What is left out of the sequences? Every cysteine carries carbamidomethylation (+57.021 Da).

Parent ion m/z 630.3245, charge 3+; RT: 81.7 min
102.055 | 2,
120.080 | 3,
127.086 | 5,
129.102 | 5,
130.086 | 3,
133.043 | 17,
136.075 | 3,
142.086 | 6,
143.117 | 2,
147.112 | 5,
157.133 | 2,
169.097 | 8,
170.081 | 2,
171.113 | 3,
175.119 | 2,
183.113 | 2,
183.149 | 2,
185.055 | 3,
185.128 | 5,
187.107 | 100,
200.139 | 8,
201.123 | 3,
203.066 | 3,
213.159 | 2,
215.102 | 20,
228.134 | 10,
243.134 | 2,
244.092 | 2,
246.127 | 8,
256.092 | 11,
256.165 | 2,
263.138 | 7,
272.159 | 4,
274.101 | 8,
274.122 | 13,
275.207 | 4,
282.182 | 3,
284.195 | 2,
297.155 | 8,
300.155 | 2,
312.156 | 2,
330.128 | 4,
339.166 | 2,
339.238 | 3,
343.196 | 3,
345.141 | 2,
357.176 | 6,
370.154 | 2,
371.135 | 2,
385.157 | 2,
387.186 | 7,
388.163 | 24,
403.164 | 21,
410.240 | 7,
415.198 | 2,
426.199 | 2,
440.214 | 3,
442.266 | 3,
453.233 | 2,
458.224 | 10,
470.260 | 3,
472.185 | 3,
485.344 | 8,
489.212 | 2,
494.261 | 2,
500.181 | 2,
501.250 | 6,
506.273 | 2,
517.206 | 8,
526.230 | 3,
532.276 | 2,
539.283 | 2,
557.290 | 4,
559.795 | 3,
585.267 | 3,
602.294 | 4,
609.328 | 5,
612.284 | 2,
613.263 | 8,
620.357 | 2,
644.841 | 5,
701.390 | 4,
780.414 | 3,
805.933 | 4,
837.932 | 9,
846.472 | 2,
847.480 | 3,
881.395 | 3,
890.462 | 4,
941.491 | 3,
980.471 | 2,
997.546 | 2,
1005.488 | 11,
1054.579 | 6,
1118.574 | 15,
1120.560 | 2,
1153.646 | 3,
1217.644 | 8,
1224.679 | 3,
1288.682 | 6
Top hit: DVDSALAVLDEEM[Oxidation]PIKK, 0.99
Molecular formula: C81H137N19O30S; Precursor error: +0.9 ppm; Matched intensity: 48%; Bonds covered: 11 of 16; Residues whose order the peaks leave open: D1-V2, S4-A5, E11-M13, P14-I15
Fragment assignments: 102.06 E immonium | 129.10 y1-H2O | 130.09 y1-NH3 | 147.11 y1 | 187.11 a2 | 215.10 b2 | 256.09 int DSA-H2O | 256.17 int ALA | 272.16 int SAL | 274.10 int DSA | 275.21 y2 | 284.20 int LAV | 330.13 b3 | 339.24 int PIK | 343.20 int SALA | 387.19 int DSAL | 485.34 y4 | 559.80 y9++ | 609.33 y10++ | 644.84 y11++ | 701.39 y12++ | 780.41 y14++ | 805.93 y15-CH4SO++ | 837.93 y15++ | 890.46 y7 | 941.49 y8-CH4SO | 1005.49 y8 | 1054.58 y9-CH4SO | 1118.57 y9 | 1153.65 y10-CH4SO | 1217.64 y10 | 1224.68 y11-CH4SO | 1288.68 y11

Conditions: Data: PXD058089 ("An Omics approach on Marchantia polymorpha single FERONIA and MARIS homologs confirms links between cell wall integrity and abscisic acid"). Source species: Marchantia polymorpha. The sample: run type: fraction series; material: thallus with rhizoids; pooled conditions: Tak-1, Tak-2, Mpfer-1, Mpmri-1; extract: strong cation exchange fractionation; fraction: SCX fraction 6. The digestion used trypsin. Instrument: Q Exactive Plus; fragmentation: HCD.